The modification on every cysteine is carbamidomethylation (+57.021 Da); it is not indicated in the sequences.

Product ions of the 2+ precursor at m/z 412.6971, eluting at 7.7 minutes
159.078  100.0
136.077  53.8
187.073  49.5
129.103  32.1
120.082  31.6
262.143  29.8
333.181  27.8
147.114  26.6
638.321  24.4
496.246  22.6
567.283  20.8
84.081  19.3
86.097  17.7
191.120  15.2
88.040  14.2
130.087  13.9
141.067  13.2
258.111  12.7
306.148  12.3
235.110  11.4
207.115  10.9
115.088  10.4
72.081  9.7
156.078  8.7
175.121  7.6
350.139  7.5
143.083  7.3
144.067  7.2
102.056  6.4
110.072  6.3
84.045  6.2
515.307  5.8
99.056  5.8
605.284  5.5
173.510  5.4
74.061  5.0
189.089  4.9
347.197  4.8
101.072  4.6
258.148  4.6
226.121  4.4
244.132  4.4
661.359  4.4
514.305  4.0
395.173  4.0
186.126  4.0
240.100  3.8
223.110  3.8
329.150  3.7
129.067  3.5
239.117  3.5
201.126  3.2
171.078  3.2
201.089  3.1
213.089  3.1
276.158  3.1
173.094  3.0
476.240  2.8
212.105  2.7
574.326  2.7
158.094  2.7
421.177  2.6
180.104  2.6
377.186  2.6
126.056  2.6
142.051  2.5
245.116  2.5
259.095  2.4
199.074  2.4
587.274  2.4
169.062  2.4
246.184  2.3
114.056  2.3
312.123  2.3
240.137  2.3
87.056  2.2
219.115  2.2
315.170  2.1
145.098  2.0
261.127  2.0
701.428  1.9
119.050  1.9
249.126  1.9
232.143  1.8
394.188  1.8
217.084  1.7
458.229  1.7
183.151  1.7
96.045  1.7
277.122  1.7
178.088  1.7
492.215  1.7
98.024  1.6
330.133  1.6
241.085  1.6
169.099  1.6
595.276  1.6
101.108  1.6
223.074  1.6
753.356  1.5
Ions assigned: 147.11: y1 +K, 262.14: y2 +D, 333.18: y3 +A, 496.25: y4 +Y, 567.28: y5 +A, 638.32: y6 +A, 187.07: b2 +DA, 258.11: b3 +A, 329.15: b4 +A, 492.22: b5 +Y, 129.10: y1-18, 130.09: y1-17, 244.13: y2-18, 245.12: y2-17, 315.17: y3-18, 169.06: b2-18, 240.10: b3-18, 88.04: a1, 159.08: a2, 115.09: int. AA-28, 143.08: int. AA, 207.12: int. AY-28, 235.11: int. AY, 306.15: int. AAY, 350.14: int. YAD, 377.19: int. AAAY, 421.18: int. AYAD, 84.08: Imm-K-17, 101.11: Imm-K, 136.08: Imm-Y
Ranking:
1) DAAAYADK | 0.99
Precursor error: +10.2 ppm
Protein's organism: Saccharomyces cerevisiae
Precursor neutral mass: 823.380 Da

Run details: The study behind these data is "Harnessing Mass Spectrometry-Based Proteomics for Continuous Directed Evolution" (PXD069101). Sample origin: Saccharomyces cerevisiae. The sample: method: nano C18 LC, Orbitrap Fusion DDA, label-free. The digestion used trypsin. Fragmentation: HCD.